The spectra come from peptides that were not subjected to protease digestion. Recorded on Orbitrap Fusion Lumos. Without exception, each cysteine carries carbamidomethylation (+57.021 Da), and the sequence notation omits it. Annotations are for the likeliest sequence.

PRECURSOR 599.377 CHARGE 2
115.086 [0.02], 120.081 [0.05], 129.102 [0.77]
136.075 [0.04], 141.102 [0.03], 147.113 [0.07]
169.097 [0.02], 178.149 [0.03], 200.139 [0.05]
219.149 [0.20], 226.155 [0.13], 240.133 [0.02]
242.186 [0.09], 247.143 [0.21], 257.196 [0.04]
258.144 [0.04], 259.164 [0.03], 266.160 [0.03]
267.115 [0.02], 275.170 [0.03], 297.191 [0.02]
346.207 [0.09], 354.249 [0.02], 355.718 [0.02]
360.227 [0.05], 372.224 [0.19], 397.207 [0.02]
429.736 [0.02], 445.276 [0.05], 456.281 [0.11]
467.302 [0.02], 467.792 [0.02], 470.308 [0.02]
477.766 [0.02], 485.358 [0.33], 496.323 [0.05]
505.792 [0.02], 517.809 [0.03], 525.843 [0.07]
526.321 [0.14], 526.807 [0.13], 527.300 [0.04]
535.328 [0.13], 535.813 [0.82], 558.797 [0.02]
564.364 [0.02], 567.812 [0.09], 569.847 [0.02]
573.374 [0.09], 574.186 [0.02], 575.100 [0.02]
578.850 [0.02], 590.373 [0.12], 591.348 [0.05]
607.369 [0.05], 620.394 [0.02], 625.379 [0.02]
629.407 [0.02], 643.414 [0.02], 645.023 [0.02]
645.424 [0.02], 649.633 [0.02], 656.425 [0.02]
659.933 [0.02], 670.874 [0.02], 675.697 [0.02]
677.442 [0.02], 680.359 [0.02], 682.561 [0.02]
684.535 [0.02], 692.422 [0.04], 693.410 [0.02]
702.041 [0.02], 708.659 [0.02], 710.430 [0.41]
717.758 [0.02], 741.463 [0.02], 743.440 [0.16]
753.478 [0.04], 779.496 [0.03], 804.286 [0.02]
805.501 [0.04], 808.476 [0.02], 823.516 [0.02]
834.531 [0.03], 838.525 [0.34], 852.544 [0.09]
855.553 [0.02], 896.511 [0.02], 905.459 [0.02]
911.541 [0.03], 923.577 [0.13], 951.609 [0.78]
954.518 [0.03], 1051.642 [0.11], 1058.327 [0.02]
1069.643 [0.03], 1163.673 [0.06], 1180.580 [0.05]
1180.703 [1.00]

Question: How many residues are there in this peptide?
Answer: Peptide length = 10 residues.

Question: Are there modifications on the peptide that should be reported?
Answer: The answer is no.

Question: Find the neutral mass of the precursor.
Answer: By the relation M = (m/z − 1.00728) × 2, M is 1196.739 Da.

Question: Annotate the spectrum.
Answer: 147.113 [y1 +K] | 275.170 [y2 +Q] | 346.207 [y3 +A] | 445.276 [y4 +V] | 573.374 [y5 +K] | 710.430 [y6 +H] | 355.718 [y6++] | 838.525 [y7 +K] | 951.609 [y8 +L] | 525.843 [y9++ +V] | 247.143 [b2 +FV] | 360.227 [b3 +L] | 625.379 [b5 +KH] | 753.478 [b6 +K] | 852.544 [b7 +V] | 923.577 [b8 +A] | 1051.642 [b9 +Q] | 526.321 [b9++] | 129.102 [y1-H2O] | 258.144 [y2-NH3] | 693.410 [y6-NH3] | 467.792 [y8-NH3++] | 470.308 [b4-H2O] | 607.369 [b5-H2O] | 834.531 [b7-H2O] | 517.809 [b9-NH3++] | 219.149 [a2] | 590.373 [prec-H2O++] | 120.081 [immonium F]

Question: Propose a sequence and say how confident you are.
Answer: FVLKHKVAQK (confidence 0.99)